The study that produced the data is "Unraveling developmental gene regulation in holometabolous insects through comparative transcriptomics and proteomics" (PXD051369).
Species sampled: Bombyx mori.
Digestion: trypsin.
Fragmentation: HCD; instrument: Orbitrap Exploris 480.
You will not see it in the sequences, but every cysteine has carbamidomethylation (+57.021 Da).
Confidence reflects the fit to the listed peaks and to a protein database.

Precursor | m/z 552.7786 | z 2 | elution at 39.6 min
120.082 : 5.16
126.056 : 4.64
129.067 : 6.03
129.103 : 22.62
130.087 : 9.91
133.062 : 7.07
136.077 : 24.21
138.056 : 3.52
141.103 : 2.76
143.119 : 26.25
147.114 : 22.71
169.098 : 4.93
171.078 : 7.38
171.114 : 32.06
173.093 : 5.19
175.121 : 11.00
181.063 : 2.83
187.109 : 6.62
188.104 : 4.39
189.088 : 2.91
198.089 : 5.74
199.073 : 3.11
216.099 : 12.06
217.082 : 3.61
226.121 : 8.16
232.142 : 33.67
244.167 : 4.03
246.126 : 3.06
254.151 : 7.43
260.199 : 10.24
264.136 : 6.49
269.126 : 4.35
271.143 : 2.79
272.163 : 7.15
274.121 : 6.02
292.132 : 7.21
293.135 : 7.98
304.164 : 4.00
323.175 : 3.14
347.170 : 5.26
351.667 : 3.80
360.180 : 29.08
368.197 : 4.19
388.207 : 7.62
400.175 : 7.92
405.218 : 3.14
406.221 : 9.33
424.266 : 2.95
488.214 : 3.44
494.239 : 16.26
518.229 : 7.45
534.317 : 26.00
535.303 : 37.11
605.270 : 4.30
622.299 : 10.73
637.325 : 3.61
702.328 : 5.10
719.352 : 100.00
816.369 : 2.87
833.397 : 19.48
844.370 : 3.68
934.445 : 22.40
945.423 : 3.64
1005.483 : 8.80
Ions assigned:
m/z 719.352: y6
m/z 232.142: y2
m/z 171.114: b2
m/z 360.180: y6(2+)
m/z 143.119: a2
m/z 934.445: y8
m/z 833.397: y7
m/z 494.239: y4
m/z 216.099: internal TN
m/z 175.121: y1
m/z 622.299: y5
m/z 1005.483: y9
m/z 226.121: internal PQ
m/z 254.151: b3-18
m/z 272.163: b3
m/z 198.089: internal TN-18
m/z 347.170: y3
m/z 173.093: internal AT
m/z 120.082: imm. F
m/z 702.328: y6-17
m/z 188.104: internal TN-28
m/z 605.270: y5-17
m/z 368.197: b4-18
m/z 244.167: a3
m/z 351.667: y6-17(2+)
m/z 488.214: internal PQFD
m/z 816.369: y7-17
Candidate: VATNPQFDGR (99%)
Modified residues: none; Calculated monoisotopic mass: 1103.5360 Da; Matched intensity: 57%; Residues the ladder does not order: none